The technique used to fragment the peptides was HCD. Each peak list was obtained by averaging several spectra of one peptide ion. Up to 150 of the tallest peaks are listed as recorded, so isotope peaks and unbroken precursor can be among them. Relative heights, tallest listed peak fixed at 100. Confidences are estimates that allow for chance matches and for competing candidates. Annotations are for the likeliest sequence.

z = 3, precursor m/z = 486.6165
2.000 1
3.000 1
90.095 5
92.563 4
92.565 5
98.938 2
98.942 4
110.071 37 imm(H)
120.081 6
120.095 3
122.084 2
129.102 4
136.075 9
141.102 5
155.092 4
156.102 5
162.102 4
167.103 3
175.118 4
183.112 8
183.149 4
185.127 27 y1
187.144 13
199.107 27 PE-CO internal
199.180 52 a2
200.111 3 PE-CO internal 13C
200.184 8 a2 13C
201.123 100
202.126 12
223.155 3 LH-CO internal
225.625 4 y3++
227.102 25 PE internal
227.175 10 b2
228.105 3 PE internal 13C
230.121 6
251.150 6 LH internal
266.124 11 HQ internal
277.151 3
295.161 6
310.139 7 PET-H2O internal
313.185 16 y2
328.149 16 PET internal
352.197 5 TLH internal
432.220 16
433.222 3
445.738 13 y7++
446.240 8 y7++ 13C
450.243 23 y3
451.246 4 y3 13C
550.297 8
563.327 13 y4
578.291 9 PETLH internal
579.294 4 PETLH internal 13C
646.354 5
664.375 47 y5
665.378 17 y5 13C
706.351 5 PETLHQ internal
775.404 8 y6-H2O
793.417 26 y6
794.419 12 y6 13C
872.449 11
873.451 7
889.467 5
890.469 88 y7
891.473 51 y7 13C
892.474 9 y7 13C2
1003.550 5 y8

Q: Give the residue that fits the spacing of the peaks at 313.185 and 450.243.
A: Spacing 137.058 -> histidine (H), residue mass 137.059.

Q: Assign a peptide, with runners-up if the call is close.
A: ILDIIPETLHQR[+10.0083] [almost certain]